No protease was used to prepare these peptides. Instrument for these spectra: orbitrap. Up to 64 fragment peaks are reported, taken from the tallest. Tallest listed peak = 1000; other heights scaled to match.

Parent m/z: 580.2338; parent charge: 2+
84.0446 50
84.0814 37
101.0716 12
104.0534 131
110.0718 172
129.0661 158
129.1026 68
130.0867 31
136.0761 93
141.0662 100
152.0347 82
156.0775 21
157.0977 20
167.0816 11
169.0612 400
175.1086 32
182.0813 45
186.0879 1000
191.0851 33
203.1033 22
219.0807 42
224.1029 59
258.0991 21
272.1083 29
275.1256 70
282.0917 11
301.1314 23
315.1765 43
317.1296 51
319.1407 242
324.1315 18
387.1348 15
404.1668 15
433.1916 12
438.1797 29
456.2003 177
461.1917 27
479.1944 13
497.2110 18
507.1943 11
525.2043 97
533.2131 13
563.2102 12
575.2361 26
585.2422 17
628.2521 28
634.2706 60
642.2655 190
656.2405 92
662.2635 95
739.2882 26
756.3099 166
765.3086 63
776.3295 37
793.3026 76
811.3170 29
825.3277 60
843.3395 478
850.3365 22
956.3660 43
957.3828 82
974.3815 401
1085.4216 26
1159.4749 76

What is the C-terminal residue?
Tyrosine, symbol Y.

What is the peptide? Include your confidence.
GQMSNGEHHY
Certainty: 0.99

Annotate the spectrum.
84.04 → imm. E-H2O
101.07 → imm. Q
104.05 → imm. M
110.07 → imm. H
136.08 → imm. Y
169.06 → b2-NH3
182.08 → y1
186.09 → b2
191.09 → int MS-CO
219.08 → int MS
275.13 → int HH
301.13 → y2-H2O
317.13 → b3
319.14 → y2
324.13 → int GEH
387.13 → b4-NH3
404.17 → int EHH
456.20 → y3
461.19 → int GEHH
585.24 → y4
642.27 → y5
739.29 → y6-NH3
756.31 → y6
825.33 → y7-H2O
843.34 → y7
956.37 → y8-H2O
974.38 → y8
1085.42 → y9-NH3

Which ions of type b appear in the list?
b2 and b3.